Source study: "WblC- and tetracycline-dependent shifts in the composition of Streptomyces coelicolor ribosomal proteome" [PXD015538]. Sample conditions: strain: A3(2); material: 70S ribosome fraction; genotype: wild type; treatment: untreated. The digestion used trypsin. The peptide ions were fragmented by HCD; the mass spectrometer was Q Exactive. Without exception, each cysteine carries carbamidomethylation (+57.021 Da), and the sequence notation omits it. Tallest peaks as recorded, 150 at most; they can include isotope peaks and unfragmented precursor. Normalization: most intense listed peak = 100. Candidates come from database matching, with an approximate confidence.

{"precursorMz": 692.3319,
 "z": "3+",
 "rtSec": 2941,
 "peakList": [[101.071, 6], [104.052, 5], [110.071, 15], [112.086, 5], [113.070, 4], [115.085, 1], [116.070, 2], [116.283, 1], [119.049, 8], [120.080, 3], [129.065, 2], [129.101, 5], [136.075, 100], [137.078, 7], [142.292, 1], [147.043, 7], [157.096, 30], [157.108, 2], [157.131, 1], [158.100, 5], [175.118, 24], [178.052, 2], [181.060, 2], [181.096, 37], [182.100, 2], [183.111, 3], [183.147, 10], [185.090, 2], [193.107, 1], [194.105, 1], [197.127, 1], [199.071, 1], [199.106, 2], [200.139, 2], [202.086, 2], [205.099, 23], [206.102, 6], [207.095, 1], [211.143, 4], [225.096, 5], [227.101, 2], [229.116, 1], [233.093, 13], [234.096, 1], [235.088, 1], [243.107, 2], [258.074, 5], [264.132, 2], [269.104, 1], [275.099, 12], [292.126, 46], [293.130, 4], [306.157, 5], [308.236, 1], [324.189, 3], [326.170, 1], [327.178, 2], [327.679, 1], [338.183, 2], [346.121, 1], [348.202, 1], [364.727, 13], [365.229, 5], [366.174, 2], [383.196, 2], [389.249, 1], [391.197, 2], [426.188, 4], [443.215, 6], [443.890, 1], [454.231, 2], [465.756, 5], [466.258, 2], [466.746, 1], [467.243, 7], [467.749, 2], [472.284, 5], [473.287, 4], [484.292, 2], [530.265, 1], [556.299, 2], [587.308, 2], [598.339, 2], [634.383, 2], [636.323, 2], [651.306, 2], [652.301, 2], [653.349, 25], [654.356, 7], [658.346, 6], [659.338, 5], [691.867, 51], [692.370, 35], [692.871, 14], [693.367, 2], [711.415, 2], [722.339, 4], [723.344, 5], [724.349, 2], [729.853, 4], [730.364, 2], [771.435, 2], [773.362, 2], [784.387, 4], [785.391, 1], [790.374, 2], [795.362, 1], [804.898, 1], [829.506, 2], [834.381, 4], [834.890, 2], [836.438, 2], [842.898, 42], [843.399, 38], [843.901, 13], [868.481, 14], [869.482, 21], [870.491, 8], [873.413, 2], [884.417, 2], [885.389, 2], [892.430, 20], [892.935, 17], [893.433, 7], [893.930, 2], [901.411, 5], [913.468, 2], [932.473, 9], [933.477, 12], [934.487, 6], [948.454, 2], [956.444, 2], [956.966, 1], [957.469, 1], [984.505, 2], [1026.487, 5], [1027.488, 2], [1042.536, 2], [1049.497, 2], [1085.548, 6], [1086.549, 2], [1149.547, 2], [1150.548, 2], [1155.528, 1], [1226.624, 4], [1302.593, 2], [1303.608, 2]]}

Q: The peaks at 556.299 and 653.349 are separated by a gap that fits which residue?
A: The peaks are 97.050 apart, matching proline (P) with residue mass 97.053.

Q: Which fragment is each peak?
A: y1 +R at 175.118, y2 +M at 306.157, y3 +H at 443.215, y4 +L at 556.299, y5 +P at 653.349, y5^2+ at 327.178, y6 +M at 784.387, y9 +GGQ at 1026.487, y10 +E at 1155.528, y11 +F at 1302.593, y12^2+ +R at 729.853, y14^2+ +PE at 842.898, y15^2+ +V at 892.430, b2 +YQ at 292.126, b3 +V at 391.197, b8 at 1049.497, y1-H2O at 157.108, y3-NH3 at 426.188, y5-NH3 at 636.323, y14-NH3^2+ at 834.381, b2-NH3 at 275.099, a2 at 264.132, PL-CO internal at 183.147, VP internal at 197.127, PE-CO internal at 199.106, PL internal at 211.143, PE internal at 227.101, GGQ internal at 243.107, HM internal at 269.104, VPE internal at 326.170, PLH internal at 348.202, PERF internal at 530.265, imm. Q at 101.071, imm. M at 104.052, imm. H at 110.071, imm. R-NH3 at 112.086, imm. F at 120.080, imm. Y at 136.075, imm. Y isotope at 137.078, b2 isotope at 293.130, y5^2+ isotope at 327.679, y5 isotope at 654.356, y6 isotope at 785.391, y14-NH3^2+ isotope at 834.890, y14^2+ isotope at 843.399, y14^2+ 2nd isotope at 843.901, y15^2+ isotope at 892.935, y15^2+ 2nd isotope at 893.433, y15^2+ 3rd isotope at 893.930, y9 isotope at 1027.488

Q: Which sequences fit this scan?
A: YQVPERFEGGQMPLHMR
Confidence: 0.99
Not ruled out: none close
Probable co-eluting peptide: TMTDPIADM[Oxidation]LTR/2 at m/z 690.82, with b2 at 233.093, y3 at 389.249, y5 at 651.306, y6 at 722.339, y8 at 932.473